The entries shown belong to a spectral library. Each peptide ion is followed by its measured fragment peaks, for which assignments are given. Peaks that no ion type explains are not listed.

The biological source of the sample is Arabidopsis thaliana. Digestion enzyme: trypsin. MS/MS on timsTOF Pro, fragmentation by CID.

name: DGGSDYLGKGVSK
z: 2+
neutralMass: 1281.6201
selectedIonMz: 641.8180
mz_array: [333.218, 342.221, 390.243, 414.129, 426.257, 432.142, 527.293, 555.803, 557.344, 575.309, 575.362, 584.312, 595.210, 688.444, 851.509, 950.435, 966.534, 1049.516, 1053.555, 1110.606, 1111.606, 1282.650]
intensity_array: [23, 34, 39, 52, 24, 69, 20, 84, 41, 62, 287, 129, 103, 129, 184, 32, 118, 24, 60, 21, 21, 1000]
annotation: ["y3", "GKGV internal", "y4", "b5-H2O", "y8(2+)", "b5", "y10(2+)", "y11(2+)", "y6-H2O", "y12-H2O(2+)", "y6", "y12(2+)", "b6", "y7", "y8", "b10", "y9", "b11", "y10", "y11", "y11 isotope", "p"]
Conf.: almost certain

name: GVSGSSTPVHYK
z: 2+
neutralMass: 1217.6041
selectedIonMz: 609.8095
mz_array: [310.181, 429.228, 447.248, 488.249, 522.764, 546.311, 572.297, 576.268, 643.363, 744.414, 831.456, 918.484, 1044.510, 1062.537]
intensity_array: [91, 37, 200, 82, 349, 198, 36, 61, 546, 307, 106, 78, 69, 1000]
annotation: ["y2", "y3-H2O", "y3", "y9(2+)", "y10-H2O(2+)", "y4", "y11-H2O(2+)", "b7", "y5", "y6", "y7", "y8", "y10-H2O", "y10"]
Conf.: almost certain

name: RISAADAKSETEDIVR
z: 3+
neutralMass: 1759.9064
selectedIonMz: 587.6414
mz_array: [387.268, 398.230, 499.308, 502.303, 506.268, 515.281, 574.306, 581.647, 597.304, 614.333, 631.344, 685.373, 687.834, 688.336, 732.399, 746.379, 882.494, 948.488, 1760.934]
intensity_array: [31, 83, 48, 43, 58, 85, 136, 153, 62, 595, 202, 261, 69, 83, 116, 122, 65, 249, 1000]
annotation: ["y3", "b8-H2O(2+)", "b5", "y4", "b10-H2O(2+)", "b10(2+)", "y10(2+)", "p-H2O(3+)", "b6-NH3", "b6", "y5", "b7", "b13(2+)", "b13(2+) isotope", "y6", "y14(2+)", "b9-H2O", "y8", "p"]
Conf.: almost certain

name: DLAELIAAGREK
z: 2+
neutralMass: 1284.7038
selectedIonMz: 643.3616
mz_array: [229.119, 300.162, 314.173, 356.211, 414.246, 427.258, 429.204, 489.285, 497.268, 529.318, 542.289, 560.313, 585.851, 631.359, 727.417, 744.440, 839.534, 857.535, 986.572, 1057.617, 1285.728]
intensity_array: [53, 236, 48, 50, 48, 45, 625, 351, 54, 129, 136, 95, 41, 958, 46, 715, 31, 606, 105, 208, 1000]
annotation: ["b2", "b3", "LAE internal", "AAGR internal", "y3-H2O", "LAEL internal", "b4", "y4", "b10-NH3(2+)", "y10(2+)", "b5", "y5", "y11(2+)", "y6", "y7-NH3", "y7", "y8-H2O", "y8", "y9", "y10", "p"]
Conf.: almost certain